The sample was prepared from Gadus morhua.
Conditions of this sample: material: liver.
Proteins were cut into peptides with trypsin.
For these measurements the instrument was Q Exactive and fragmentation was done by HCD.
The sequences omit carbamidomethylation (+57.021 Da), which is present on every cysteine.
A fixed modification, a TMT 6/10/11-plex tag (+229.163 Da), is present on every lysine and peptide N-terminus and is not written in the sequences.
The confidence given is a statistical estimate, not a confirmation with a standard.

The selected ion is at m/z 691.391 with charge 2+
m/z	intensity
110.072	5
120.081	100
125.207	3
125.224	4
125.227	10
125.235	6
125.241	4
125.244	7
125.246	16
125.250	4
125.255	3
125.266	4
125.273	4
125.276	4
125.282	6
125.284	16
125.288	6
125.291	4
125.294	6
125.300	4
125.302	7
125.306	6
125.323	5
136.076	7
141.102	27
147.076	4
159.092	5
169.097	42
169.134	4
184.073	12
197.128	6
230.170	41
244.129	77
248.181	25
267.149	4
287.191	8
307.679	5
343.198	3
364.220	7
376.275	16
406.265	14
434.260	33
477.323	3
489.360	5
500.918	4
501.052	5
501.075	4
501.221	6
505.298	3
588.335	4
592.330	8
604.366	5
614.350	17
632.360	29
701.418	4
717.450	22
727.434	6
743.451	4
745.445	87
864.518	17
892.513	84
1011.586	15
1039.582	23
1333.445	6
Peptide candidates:
- GFPTLFFVPAG [almost certain]
Mods: only the fixed ones
Formula: C67[13C]4H101N12[15N]O15
Monoisotopic mass: 1380.7645 Da
Intensity explained: 71%
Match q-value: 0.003
Species: Gadus morhua
Order taken from the database: P3-T4, A10-G11
Interpreted peaks: 120.081 (imm. F); 141.102 (internal PA-CO); 147.076 (y2); 169.097 (internal PA); 169.134 (internal VP-CO); 197.128 (internal VP); 230.170 (whole tag); 244.129 (y3); 287.191 (b1); 343.198 (y4); 406.265 (a2); 434.260 (b2); 604.366 (a4); 614.350 (b4-H2O); 632.360 (b4); 717.450 (a5); 727.434 (b5-H2O); 745.445 (b5); 864.518 (a6); 892.513 (b6); 1011.586 (a7); 1039.582 (b7)